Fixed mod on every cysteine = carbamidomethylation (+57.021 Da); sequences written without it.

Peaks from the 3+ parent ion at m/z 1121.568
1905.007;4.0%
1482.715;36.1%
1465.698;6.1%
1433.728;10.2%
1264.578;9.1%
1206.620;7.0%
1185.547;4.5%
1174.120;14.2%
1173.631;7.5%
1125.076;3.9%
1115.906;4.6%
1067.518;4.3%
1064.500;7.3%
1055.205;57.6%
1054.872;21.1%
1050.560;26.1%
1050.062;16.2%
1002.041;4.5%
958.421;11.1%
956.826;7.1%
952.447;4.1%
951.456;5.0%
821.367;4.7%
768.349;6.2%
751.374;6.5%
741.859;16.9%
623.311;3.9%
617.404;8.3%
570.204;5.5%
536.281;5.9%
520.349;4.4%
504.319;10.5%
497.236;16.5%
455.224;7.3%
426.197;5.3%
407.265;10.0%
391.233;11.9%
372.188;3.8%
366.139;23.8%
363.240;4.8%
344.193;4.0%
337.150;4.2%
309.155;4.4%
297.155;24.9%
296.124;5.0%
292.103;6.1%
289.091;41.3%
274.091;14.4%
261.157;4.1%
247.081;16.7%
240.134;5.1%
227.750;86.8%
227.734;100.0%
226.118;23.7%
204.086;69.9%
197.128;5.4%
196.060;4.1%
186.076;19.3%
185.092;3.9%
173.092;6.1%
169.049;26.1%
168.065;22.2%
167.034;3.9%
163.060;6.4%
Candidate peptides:
#1 AEPQAPAASQPSEPPPVLIPSINIHSENTENK: strong, 90%
Elemental formula: C146H232N40O51
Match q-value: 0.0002
Measured neutral mass: 3361.682 Da
Residues the ladder does not order: A1-E2, P3-Q4, P6-Q10, P11-E13, P16-I19, P20-I22, N23-I24, S26-E30, N31-K32
Ion assignments:
1905.007;4.0% y17
1482.715;36.1% y13
1465.698;6.1% y13-NH3
1433.728;10.2% y27++
1264.578;9.1% b13
1206.620;7.0% y22++
1185.547;4.5% y10
1174.120;14.2% n/a
1173.631;7.5% n/a
1125.076;3.9% n/a
1115.906;4.6% n/a
1067.518;4.3% n/a
1064.500;7.3% n/a
1055.205;57.6% y30+++ iso1
1054.872;21.1% y30+++
1050.560;26.1% y19++ iso1
1050.062;16.2% y19++
1002.041;4.5% n/a
958.421;11.1% y8
956.826;7.1% n/a
952.447;4.1% n/a
951.456;5.0% b10
821.367;4.7% y7
768.349;6.2% n/a
751.374;6.5% n/a
741.859;16.9% y13++
623.311;3.9% n/a
617.404;8.3% n/a
570.204;5.5% n/a
536.281;5.9% n/a
520.349;4.4% n/a
504.319;10.5% n/a
497.236;16.5% b5
455.224;7.3% n/a
426.197;5.3% b4
407.265;10.0% n/a
391.233;11.9% n/a
372.188;3.8% y3-H2O
366.139;23.8% n/a
363.240;4.8% n/a
344.193;4.0% n/a
337.150;4.2% n/a
309.155;4.4% n/a
297.155;24.9% n/a
296.124;5.0% n/a
292.103;6.1% n/a
289.091;41.3% n/a
274.091;14.4% n/a
261.157;4.1% y2
247.081;16.7% n/a
240.134;5.1% n/a
227.750;86.8% n/a
227.734;100.0% n/a
226.118;23.7% n/a
204.086;69.9% n/a
197.128;5.4% n/a
196.060;4.1% n/a
186.076;19.3% n/a
185.092;3.9% n/a
173.092;6.1% a2
169.049;26.1% n/a
168.065;22.2% n/a
167.034;3.9% n/a
163.060;6.4% n/a

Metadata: The protease here was trypsin. Fragmentation was done with HCD.